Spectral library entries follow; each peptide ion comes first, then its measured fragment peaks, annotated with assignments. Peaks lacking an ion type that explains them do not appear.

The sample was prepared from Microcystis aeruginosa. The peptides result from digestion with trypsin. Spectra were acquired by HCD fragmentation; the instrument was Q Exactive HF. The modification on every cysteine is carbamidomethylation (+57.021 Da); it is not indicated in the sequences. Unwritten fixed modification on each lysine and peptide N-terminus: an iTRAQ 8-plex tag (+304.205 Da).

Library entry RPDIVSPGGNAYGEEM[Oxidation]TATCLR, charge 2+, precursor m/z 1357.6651
-----
1. 112.087 = 614 "R-NH3 immonium"
2. 158.093 = 569 "y1-NH3"
3. 175.119 = 3754 "y1"
4. 271.176 = 383 "y2-NH3"
5. 288.203 = 540 "y2"
6. 431.209 = 522 "y3-NH3"
7. 448.237 = 656 "y3"
8. 461.311 = 4257 "b1"
9. 532.259 = 539 "y4-NH3"
10. 549.282 = 452 "y4"
11. 620.319 = 1834 "y5"
12. 656.363 = 1442 "b3-NH3"
13. 673.391 = 10000 "b3"
14. 704.341 = 376 "y6-NH3"
15. 721.368 = 617 "y6"
16. 786.482 = 977 "b4"
17. 804.403 = 1426 "y7-CH4SO"
18. 885.544 = 973 "b5"
19. 933.446 = 959 "y8-CH4SO"
20. 954.571 = 807 "b6-H2O"
21. 955.561 = 472 "b6-NH3"
22. 972.571 = 871 "b6"
23. 1280.668 = 703 "b10-NH3"
24. 1349.167 = 717 "precursor-NH3++"
25. 1531.788 = 401 "b12"
26. 1678.752 = 1038 "y16-CH4SO"
27. 1717.857 = 478 "b14"
28. 1846.913 = 568 "b15"
-----
Estimated confidence: confident, 99%

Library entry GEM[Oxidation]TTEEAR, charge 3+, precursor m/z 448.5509
-----
1. 102.055 = 4917 "E immonium"
2. 112.087 = 739 "R-NH3 immonium"
3. 158.092 = 1833 "y1-NH3"
4. 175.119 = 5215 "y1"
5. 229.131 = 1378 "y2-NH3"
6. 246.156 = 9419 "y2"
7. 357.188 = 1241 "y3-H2O"
8. 362.230 = 10000 "b1"
9. 375.198 = 4573 "y3"
10. 463.279 = 3015 "a2"
11. 486.230 = 1787 "y4-H2O"
12. 491.273 = 5049 "b2"
13. 504.241 = 5903 "y4"
14. 574.312 = 732 "b3-CH4SO"
15. 605.288 = 1951 "y5"
-----
Estimated confidence: confident, 99%